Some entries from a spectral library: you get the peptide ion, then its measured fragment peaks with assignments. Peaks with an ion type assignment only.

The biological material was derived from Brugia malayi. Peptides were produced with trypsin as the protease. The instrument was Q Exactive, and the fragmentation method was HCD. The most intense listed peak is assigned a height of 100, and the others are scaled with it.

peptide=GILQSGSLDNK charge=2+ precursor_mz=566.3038
101.071 10 Q immonium
117.066 7 SG-CO internal
129.102 57 y1-H2O
130.086 14 y1-NH3
143.118 100 a2
145.060 10 SG internal
147.112 17 y1
171.112 39 b2
173.128 15 SL-CO internal
183.112 14 SL-H2O internal
201.123 21 SL internal
214.081 5 SGS-H2O internal
229.118 14 LD internal
232.092 10 SGS internal
242.149 35 LQ internal
244.128 17 y2-NH3
261.155 42 y2
284.196 17 b3
316.150 5 SLD internal
359.155 7 y3-NH3
376.181 20 y3
415.703 10 y8-H2O++
472.739 6 y9-NH3++
481.250 19 y9++
489.266 8 y4
576.298 7 y5
633.319 26 y6
720.350 74 y7
830.399 7 y8-H2O
831.382 23 y8-NH3
848.408 21 y8
961.493 19 y9
Confidence in the match: 99%

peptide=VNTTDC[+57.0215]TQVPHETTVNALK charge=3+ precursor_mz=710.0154
101.071 21 Q immonium
110.071 56 H immonium
129.102 44 y1-H2O
130.086 57 y1-NH3
133.042 25 C(cam) immonium
147.112 46 y1
185.091 29 TT-H2O internal
186.122 15 a2
197.091 41 b2-NH3
199.070 13 TD-H2O internal
203.101 13 TT internal
207.123 17 PH-CO internal
214.117 76 b2
216.097 20 NT internal
217.080 16 TD internal
230.112 27 TQ internal
235.117 100 PH internal
260.195 16 y2
267.107 18 HE internal
276.063 20 DC[+57.0215] internal
315.164 20 b3
364.160 22 PHE internal
377.110 11 TDC[+57.0215] internal
390.142 15 C[+57.0215]TQ internal
445.274 14 y4
506.772 18 y9++
555.297 32 y10++
665.322 12 PHETTV internal
704.009 20 precursor-H2O+++
704.340 42 precursor-NH3+++
719.382 11 y13++
746.438 13 y7
799.398 25 y14++
856.912 32 y15++
857.412 45 y15++ isotope
875.478 18 y8
907.436 27 y16++
957.960 38 y17++
1109.588 82 y10
Confidence in the match: 99%